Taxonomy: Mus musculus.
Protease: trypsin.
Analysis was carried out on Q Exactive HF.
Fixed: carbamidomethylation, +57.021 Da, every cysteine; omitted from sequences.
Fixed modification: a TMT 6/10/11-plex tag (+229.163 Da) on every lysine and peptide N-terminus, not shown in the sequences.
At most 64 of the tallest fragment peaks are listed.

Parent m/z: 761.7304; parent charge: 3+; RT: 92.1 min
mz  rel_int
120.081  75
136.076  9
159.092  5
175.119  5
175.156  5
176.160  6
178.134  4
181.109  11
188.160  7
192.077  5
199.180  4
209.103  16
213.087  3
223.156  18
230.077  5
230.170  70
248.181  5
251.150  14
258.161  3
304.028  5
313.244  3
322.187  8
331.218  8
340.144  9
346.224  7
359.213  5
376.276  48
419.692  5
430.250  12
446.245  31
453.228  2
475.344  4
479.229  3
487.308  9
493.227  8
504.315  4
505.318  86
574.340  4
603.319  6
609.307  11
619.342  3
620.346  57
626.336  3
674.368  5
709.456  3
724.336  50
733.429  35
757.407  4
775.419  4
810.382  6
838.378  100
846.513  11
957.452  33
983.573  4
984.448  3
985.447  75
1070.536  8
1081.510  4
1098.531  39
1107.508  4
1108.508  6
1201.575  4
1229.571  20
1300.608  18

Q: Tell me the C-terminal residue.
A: Lysine, K.

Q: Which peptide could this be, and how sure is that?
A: TDYDNFLMAHLIN[Deamidated]EK
Posterior probability: 0.99

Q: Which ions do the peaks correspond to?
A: 376.276 (y_1 +K) | 505.318 (y_2 +E) | 620.346 (y_3 +N[Deamidated]) | 733.429 (y_4 +I) | 846.513 (y_5 +L) | 983.573 (y_6 +H) | 331.218 (b_1 +T) | 446.245 (b_2 +D) | 609.307 (b_3 +Y) | 724.336 (b_4 +D) | 838.378 (b_5 +N) | 985.447 (b_6 +F) | 1098.531 (b_7 +L) | 1229.571 (b_8 +M) | 1300.608 (b_9 +A) | 487.308 (y_2-H2O) | 603.319 (y_3-NH3) | 1081.510 (b_7-NH3) | 810.382 (a_5) | 957.452 (a_6) | 1070.536 (a_7) | 1201.575 (a_8) | 181.109 (AH-CO internal) | 209.103 (AH internal) | 223.156 (HL-CO internal) | 230.077 (DN internal) | 251.150 (HL internal) | 322.187 (AHL internal) | 340.144 (MAH internal) | 453.228 (LMAH internal) | 120.081 (imm F) | 136.076 (imm Y) | 230.170 (cleaved tag)